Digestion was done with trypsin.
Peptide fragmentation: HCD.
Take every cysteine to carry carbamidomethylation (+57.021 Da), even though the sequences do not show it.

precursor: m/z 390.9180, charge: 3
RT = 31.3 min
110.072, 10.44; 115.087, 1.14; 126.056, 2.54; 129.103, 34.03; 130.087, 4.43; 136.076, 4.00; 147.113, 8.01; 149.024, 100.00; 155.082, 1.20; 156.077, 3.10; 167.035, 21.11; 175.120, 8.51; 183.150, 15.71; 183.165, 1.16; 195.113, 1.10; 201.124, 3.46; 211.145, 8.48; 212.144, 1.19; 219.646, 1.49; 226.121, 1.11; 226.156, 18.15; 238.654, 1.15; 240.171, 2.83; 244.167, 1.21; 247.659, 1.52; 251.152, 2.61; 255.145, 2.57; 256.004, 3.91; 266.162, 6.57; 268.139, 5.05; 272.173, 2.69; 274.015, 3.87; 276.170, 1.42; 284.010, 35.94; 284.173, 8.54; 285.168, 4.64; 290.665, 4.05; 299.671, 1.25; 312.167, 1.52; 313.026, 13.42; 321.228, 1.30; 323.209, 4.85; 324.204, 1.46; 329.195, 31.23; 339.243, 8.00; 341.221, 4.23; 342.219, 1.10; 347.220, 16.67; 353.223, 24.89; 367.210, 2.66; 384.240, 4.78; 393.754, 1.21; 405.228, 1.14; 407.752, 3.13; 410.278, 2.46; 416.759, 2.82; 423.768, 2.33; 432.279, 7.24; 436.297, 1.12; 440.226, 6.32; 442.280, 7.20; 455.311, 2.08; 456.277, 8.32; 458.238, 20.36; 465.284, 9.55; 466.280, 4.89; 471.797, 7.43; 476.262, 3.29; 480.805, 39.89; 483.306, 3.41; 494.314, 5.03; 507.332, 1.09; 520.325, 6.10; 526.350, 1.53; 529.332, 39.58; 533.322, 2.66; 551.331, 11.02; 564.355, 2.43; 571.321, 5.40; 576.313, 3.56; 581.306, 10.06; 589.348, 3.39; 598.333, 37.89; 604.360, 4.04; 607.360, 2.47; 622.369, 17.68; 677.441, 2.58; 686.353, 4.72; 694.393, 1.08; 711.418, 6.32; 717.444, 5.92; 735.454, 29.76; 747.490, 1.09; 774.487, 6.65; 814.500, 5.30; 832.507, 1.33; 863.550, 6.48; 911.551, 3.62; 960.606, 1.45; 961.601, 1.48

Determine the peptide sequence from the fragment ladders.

Precursor at m/z 390.9180 and 3+, hence neutral mass 1169.732 Da.

y ladder, starting at 19.018 for water plus a proton, read from the C-terminus:
y1 147.113: +128.095 = K
y2 284.173: +137.060 = H
y4 494.314: +210.141 = a gap (could be L/I + P, in either order)
y5 551.331: +57.017 = G
y6 622.369: +71.038 = A
y7 735.454: +113.085 = L/I
y8 863.550: +128.096 = K
y9 960.606: +97.056 = P
Step from the final y ion to the whole peptide (MH+): 210.13 = a gap (could be L/I + P, in either order)

Series: b; read from: N-terminus; start: a proton (1.007):
b2 211.145: +210.138 = a gap (could be L/I + P, in either order)
b4 436.297: +225.152 = a gap (could be K + P, in either order)
b(n) 677.441: +241.144 = a gap (could be L/I + Q, in either order)
b(n) 774.487: +97.046 = P
Subtracting water and the last b ion from MH+: 378.24 = an unassigned stretch

Across the two ladders, b 774.487 to the complement of y 284.173: 113.09 = L/I

Reading, N- to C-terminus: <gap 210.138>PKLAGPLHK (unresolved stretches are given as masses). Leu and Ile weigh the same, so both are written L.

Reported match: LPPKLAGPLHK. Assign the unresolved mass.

LP weighs 210.137, for the gap of 210.138.
The whole peptide comes to 1169.728 Da, against 1169.732 measured.

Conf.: 0.99
Ions assigned: Imm-H at 110.07; y1-H2O at 129.10; y1-NH3 at 130.09; y1 at 147.11; a2 at 183.15; b2 at 211.15; int(AGP) at 226.12; y4^2+ at 247.66; y2-H2O at 266.16; y5^2+ at 276.17; y2 at 284.17; int(PPK) at 323.21; int(PKL) at 339.24; y10^3+ at 353.22; int(GPLH) at 405.23; int(PKLA) at 410.28; y8-NH3^2+ at 423.77; y8^2+ at 432.28; b4 at 436.30; y9^2+ at 480.81; y4 at 494.31; int(PPKLA) at 507.33; y10^2+ at 529.33; y5 at 551.33; int(PPKLAG) at 564.36; y6 at 622.37; b7 at 677.44; y7 at 735.45; b8 at 774.49; y8 at 863.55; y9 at 960.61; y9 M+1 at 961.60